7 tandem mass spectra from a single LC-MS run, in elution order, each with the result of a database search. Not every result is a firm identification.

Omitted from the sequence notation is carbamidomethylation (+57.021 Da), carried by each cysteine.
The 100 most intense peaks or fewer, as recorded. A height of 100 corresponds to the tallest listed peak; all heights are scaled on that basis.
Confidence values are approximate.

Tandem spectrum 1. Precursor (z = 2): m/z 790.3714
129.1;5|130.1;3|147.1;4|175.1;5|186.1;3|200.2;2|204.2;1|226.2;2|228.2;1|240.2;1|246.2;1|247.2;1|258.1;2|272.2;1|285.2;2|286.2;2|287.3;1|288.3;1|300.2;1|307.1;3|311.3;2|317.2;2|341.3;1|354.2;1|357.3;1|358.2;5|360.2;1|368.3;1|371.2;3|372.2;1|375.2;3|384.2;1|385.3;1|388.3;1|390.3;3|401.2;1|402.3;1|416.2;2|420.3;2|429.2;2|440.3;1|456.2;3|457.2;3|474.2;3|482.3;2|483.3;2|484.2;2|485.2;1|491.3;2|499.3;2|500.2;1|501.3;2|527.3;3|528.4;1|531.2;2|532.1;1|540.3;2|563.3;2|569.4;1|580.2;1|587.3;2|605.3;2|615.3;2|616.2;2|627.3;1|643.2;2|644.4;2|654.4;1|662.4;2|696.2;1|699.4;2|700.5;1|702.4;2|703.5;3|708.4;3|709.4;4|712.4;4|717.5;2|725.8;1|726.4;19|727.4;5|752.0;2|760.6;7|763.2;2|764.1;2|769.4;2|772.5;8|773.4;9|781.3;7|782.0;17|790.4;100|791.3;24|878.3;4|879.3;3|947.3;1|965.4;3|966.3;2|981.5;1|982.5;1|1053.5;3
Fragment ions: 147.1 [y1 +K], 246.2 [y2 +V], 390.3 [y4 +GS], 615.3 [y6 +PQ], 702.4 [y7 +S], 531.2 [y10²⁺ +EDD], 763.2 [b6], 878.3 [b7 +D], 965.4 [b8 +S], 129.1 [y1-H2O], 228.2 [y2-H2O], 947.3 [b8-H2O], 491.3 [a4], 781.3 [precursor-H2O²⁺], 879.3 [b7 iso1], 966.3 [b8 iso1]
Possible sequences:
1. TW(+3.99)AREDDSPQGSVK, 30%
Observed mass: 1578.728 Da

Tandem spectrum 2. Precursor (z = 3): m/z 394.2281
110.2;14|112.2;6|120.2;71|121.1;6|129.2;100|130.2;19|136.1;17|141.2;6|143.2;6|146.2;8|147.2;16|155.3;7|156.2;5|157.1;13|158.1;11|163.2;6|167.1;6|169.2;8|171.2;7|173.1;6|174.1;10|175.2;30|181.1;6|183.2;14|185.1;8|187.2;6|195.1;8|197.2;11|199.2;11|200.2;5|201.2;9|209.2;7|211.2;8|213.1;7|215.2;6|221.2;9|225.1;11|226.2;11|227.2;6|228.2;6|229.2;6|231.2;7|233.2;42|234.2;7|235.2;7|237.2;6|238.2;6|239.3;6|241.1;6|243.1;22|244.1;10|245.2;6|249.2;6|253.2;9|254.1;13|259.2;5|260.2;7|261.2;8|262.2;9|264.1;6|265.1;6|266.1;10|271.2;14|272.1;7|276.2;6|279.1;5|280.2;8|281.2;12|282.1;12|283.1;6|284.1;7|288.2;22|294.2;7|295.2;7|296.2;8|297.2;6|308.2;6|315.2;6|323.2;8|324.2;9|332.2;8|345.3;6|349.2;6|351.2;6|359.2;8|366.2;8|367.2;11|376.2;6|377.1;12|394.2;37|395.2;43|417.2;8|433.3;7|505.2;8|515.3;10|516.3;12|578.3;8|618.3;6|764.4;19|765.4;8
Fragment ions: 147.2 [y1 +K], 260.2 [y2 +L], 578.3 [y4 +KW(+3.99)], 764.4 [y6 +AD], 157.1 [b2 +GV], 417.2 [b4 +FI], 366.2 [b7²⁺ +ADK], 276.2 [a3], 129.2 [a2 or y1-H2O], 120.2 [F immonium], 765.4 [y6 iso1]
Possible sequences:
1. GVFIADKW(+3.99)LK, 60%
2. KHDLPGLMLR isolated at M+1, 5%
The evidence is split between these peptides.
Observed mass: 1179.662 Da

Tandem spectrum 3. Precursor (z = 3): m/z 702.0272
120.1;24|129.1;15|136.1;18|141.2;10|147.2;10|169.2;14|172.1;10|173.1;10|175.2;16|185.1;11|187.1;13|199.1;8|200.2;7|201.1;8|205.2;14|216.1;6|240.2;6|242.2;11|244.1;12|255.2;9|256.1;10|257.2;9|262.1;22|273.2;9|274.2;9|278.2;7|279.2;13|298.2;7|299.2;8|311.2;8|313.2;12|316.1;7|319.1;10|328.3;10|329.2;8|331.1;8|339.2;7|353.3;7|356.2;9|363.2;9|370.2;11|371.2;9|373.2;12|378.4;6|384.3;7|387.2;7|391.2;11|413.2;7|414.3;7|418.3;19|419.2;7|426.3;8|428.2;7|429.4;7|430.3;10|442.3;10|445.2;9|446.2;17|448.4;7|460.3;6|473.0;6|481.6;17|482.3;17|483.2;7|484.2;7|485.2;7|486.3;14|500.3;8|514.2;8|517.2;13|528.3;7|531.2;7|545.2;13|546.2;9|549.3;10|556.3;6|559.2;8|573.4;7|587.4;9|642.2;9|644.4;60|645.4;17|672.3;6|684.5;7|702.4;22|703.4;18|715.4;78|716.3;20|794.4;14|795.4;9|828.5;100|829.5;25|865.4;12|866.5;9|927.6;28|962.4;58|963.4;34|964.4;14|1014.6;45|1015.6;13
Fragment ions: 147.2 [y1 +K], 262.1 [y2 +D], 319.1 [y3 +G], 418.3 [y4 +V], 517.2 [y5 +V], 794.4 [y7 +SW(+3.99)], 865.4 [y8 +A], 962.4 [y9 +P], 172.1 [b2 +GN], 273.2 [b3 +T], 573.4 [b7], 129.1 [y1-H2O], 244.1 [y2-H2O], 500.3 [y5-NH3], 828.5 [y17-H2O²⁺], 255.2 [b3-H2O], 256.1 [b3-NH3], 356.2 [b4-H2O], 413.2 [b5-H2O], 484.2 [b6-H2O], 556.3 [b7-NH3], 642.2 [b8-H2O], 419.2 [y4 iso1], 795.4 [y7 iso1], 963.4 [y9 iso1]
Possible sequences:
1. GNTTGAASIQAGLPASW(+3.99)VVGDK, 85%
Mods: oxidation to kynurenine on W17; Error: +0.1 ppm; Observed mass: 2103.060 Da; Order not fixed by the main ion series: G1-N2, T4-A7, S8-L13, S16-W17

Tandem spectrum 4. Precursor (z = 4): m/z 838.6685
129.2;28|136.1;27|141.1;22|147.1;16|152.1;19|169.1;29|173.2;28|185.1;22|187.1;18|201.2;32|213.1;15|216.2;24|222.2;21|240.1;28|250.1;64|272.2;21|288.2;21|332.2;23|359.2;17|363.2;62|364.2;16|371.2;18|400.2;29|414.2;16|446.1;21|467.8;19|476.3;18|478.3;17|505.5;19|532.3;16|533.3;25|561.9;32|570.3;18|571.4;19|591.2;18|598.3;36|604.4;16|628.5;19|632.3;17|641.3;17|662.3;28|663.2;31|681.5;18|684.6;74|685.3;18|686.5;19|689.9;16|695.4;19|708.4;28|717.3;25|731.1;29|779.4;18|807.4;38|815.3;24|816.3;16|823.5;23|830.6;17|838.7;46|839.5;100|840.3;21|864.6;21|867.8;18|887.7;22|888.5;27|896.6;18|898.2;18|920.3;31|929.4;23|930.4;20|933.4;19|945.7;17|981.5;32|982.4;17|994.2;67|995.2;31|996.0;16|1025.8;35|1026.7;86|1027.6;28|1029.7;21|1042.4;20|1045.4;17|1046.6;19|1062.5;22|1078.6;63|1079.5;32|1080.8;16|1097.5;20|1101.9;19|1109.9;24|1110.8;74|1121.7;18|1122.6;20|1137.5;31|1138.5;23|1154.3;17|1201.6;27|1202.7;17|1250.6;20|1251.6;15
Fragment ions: 147.1 [y1 +K], 478.3 [y4 +AM(+15.99)L], 591.2 [y5 +L], 662.3 [y6 +A], 400.2 [y7²⁺ +H], 505.5 [y9²⁺ +PL], 1122.6 [y10 +I], 561.9 [y10²⁺], 920.3 [y16²⁺], 684.6 [y18³⁺ +PD], 708.4 [y19³⁺ +A], 807.4 [y22³⁺ +LSP], 201.2 [b2 +VT], 933.4 [b9], 1046.6 [b10 +L], 129.2 [y1-H2O], 685.3 [b7-H2O], 173.2 [a2]
Possible sequences:
1. VTGETNTDDLSPAPDAW(+3.99)SRPDIPLHALAM(+15.99)LK, 80%
Observed mass: 3350.645 Da

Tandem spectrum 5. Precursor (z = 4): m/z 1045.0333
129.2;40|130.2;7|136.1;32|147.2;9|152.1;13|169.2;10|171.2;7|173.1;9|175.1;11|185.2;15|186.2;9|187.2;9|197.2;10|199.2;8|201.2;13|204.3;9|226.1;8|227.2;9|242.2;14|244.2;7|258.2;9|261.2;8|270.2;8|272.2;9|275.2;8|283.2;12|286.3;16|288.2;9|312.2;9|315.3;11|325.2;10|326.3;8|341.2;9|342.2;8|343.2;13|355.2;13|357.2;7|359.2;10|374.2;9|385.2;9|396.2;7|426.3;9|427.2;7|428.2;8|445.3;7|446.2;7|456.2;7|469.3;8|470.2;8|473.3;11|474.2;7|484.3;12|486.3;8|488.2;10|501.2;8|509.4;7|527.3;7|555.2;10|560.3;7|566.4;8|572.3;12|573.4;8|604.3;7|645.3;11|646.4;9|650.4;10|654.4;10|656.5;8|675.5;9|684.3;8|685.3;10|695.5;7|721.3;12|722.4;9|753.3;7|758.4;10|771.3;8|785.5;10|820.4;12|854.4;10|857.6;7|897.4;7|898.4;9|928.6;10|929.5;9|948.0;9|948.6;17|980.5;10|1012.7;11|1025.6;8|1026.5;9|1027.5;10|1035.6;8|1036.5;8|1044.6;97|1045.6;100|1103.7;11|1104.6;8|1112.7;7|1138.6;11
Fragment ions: none
Possible sequences: unidentified
Observed mass: 4176.104 Da

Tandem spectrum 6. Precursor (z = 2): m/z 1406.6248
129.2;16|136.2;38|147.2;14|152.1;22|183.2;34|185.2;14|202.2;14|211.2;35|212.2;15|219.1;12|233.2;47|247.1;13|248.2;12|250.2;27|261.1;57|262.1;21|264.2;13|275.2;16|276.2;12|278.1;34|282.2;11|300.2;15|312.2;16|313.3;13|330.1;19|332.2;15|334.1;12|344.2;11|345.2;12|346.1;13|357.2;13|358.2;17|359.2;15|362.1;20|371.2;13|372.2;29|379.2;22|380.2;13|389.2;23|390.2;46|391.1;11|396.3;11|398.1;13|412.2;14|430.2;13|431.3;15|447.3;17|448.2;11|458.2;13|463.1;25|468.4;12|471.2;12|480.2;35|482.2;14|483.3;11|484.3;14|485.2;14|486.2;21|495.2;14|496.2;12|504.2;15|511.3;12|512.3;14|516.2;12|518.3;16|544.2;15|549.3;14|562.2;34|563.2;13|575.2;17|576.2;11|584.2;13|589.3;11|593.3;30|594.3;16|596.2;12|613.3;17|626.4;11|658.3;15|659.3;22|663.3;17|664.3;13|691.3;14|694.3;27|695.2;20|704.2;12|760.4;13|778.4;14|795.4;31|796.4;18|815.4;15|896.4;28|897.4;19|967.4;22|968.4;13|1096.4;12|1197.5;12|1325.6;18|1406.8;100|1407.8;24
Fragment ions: 147.2 [y1 +K], 480.2 [y3 +W(+31.99)D], 593.3 [y4 +L], 694.3 [y5 +T], 795.4 [y6 +T], 896.4 [y7 +T], 967.4 [y8 +A], 1096.4 [y9 +E], 1197.5 [y10 +T], 1325.6 [y12 +GA], 663.3 [y12²⁺], 278.1 [b2 +NY], 379.2 [b3 +T], 575.2 [y4-H2O], 778.4 [y6-NH3], 261.1 [b2-NH3], 362.1 [b3-NH3], 458.2 [b4-H2O], 250.2 [a2], 136.2 [Y immonium], 796.4 [y6 iso1], 897.4 [y7 iso1], 968.4 [y8 iso1]
Possible sequences:
1. NYTPYEGDESFLAGATEATTTLW(+31.99)DK, 85%
Mods: dioxidation on W23; Error: -1.7 ppm; Observed mass: 2811.235 Da; Order not fixed by the main ion series: N1-Y2, P4-A13, G14-A15, W23-D24

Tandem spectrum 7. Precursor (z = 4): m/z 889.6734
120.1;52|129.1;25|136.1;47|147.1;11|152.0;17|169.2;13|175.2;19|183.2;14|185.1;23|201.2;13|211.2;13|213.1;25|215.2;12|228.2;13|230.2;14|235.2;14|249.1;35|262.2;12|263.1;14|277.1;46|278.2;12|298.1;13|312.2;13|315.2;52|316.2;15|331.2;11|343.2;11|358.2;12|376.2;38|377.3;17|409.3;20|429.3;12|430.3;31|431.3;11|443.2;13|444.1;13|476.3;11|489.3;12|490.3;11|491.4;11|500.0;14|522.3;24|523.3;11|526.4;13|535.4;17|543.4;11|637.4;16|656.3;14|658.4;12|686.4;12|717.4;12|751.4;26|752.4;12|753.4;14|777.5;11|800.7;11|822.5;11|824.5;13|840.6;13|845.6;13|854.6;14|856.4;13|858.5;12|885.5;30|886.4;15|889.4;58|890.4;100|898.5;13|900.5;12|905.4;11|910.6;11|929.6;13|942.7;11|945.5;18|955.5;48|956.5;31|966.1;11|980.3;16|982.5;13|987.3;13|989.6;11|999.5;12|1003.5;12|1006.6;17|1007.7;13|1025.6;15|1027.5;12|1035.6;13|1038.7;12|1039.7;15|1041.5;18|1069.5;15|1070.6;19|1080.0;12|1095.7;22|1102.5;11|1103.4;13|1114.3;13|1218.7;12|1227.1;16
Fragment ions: 175.2 [y1 +R], 262.2 [y2 +S], 409.3 [y3 +F], 522.3 [y4 +I], 637.4 [y5 +D], 751.4 [y6 +N], 376.2 [y6²⁺], 898.5 [y7 +F], 955.5 [y8 +G], 1102.5 [y9 +F], 249.1 [b4²⁺], 717.4 [b6 +GY], 885.5 [b8 +PA], 443.2 [b8²⁺], 500.0 [b9²⁺ +I], 1069.5 [b10 +A], 535.4 [b10²⁺], 854.6 [b16²⁺], 1227.1 [b23²⁺], 945.5 [b18-H2O²⁺], 120.1 [F immonium], 136.1 [Y immonium], 523.3 [y4 iso1], 752.4 [y6 iso1], 886.4 [b8 iso1], 956.5 [y8 iso1]
Possible sequences:
1. ENRPGYPAIAISDVSHISCVGNDFGFNDIFSR isolated at M+1, 80%
Observed mass: 3554.664 Da (M+1 peak)

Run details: Sample: Escherichia coli. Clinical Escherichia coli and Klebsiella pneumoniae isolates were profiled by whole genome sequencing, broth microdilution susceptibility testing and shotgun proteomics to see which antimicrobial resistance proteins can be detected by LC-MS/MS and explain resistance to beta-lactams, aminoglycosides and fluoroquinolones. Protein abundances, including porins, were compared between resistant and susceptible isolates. Sample details: material: cell pellet; medium: Mueller-Hinton II broth; time: overnight culture. The protease used was trypsin. Fragmentation by HCD; spectra measured on Orbitrap Fusion Lumos. MS2 resolution: low (0.5 m/z tolerance).